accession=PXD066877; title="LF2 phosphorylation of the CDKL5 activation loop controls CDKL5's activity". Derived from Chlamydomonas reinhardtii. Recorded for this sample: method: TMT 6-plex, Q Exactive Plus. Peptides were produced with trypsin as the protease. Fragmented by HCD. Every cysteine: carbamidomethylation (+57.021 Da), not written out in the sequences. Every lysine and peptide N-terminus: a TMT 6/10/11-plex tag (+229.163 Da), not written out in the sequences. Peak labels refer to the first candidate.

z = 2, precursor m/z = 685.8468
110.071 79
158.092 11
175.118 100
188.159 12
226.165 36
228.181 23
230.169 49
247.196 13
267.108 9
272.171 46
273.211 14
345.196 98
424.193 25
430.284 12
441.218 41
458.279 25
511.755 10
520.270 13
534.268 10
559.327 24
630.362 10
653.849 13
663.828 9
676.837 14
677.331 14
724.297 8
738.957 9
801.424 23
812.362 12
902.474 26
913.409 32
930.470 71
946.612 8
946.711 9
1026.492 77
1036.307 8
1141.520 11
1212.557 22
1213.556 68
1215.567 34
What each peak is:
175.118,y1+
441.218,y3+
812.362,y7+
913.409,y8+
1026.492,y9+
345.196,b1+
458.279,b2+
559.327,b3+
630.362,b4+
801.424,b6+
930.470,b7+
534.268,b8++
158.092,y1-NH3+
424.193,y3-NH3+
724.297,y6-NH3+
430.284,a2+
902.474,a7+
676.837,prec-H2O++
677.331,prec-NH3++
267.108,EH internal
110.071,imm(H)
230.169,tag ion
Best candidate: DLTAGNEHER
Reliability: high, 99%
Formula: C53[13C]4H92N17[15N]O21 | Monoisotopic mass: 1369.6789 Da | Error: +0.1 ppm | Share of listed intensity explained: 68% | Cleavages seen: 8 of 9 | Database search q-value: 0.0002 | Precursor neutral mass: 1369.679 Da | Order taken from the database: G5-N6